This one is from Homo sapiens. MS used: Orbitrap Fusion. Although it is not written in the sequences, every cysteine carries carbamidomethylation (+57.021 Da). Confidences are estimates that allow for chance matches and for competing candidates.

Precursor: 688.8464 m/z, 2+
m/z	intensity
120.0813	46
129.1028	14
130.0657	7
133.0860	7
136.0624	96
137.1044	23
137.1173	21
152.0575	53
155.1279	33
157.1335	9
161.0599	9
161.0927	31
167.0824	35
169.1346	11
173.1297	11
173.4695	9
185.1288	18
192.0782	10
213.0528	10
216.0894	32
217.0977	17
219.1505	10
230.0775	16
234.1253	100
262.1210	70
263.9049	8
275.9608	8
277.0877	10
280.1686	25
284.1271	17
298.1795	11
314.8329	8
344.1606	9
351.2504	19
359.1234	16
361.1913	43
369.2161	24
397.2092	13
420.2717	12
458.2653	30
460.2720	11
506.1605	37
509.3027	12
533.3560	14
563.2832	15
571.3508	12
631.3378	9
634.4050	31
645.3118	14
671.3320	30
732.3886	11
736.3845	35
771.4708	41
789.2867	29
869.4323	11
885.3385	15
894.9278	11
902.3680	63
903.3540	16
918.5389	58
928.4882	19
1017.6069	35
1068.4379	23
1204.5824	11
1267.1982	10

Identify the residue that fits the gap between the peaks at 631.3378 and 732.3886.
It works out to 101.0508, which fits threonine (T) (residue mass 101.0477).

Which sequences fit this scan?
{"NFVFHTLS(+79.97)PVK(+8.01)": "99%"}

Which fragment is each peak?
{"y1+": 155.1279, "y3+": 351.2504, "y5+": 631.3378, "y6+": 732.3886, "y7+": 869.4323, "b2+": 262.1210, "b3+": 361.1913, "b5+": 645.3118, "y1-H2O+": 137.1173, "y4-H3PO4+": 420.2717, "y5-H3PO4+": 533.3560, "y6-H3PO4+": 634.4050, "y7-H3PO4+": 771.4708, "y8-H3PO4+": 918.5389, "y9-H3PO4+": 1017.6069, "y9-H3PO4++": 509.3027, "b3-NH3+": 344.1606, "b8-H3PO4+": 928.4882, "b10-H2O+": 1204.5824, "a2+": 234.1253, "immonium F": 120.0813}